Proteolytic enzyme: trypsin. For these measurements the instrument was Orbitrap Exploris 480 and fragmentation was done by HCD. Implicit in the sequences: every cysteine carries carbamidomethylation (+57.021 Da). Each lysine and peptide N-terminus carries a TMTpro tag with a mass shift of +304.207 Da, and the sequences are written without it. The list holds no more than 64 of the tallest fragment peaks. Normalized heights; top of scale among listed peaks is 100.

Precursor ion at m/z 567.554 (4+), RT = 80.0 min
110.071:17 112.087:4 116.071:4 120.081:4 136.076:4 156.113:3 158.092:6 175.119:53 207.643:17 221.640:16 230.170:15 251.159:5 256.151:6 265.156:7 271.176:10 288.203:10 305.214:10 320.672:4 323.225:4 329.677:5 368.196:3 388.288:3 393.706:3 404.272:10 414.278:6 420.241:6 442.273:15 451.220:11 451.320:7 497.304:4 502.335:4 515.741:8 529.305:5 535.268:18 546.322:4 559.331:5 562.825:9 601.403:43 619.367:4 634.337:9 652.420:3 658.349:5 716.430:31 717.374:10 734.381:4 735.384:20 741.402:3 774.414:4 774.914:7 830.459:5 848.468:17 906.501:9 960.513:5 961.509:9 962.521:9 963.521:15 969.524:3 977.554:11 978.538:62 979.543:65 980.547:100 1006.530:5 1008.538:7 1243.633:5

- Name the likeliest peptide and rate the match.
  HSEQDELMADISKR (99%)

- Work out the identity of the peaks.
  y1 175.119; y4++ 404.272; y6++ 497.304; y7++ 562.825; y8++ 619.367; y10++ 741.402; b1 442.273; b1++ 221.640; b2 529.305; b2++ 265.156; b3 658.349; b3++ 329.677; b4++ 393.706; b5++ 451.220; b6++ 515.741; y1-NH3 158.092; b2-H2O++ 256.151; b3-H2O++ 320.672; a1 414.278; imm. H 110.071; imm. R-NH3 112.087; intact tag 305.214

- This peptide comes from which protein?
  Melanoma inhibitory activity protein 2 (MIA2, Q96PC5), residues 767 to 780.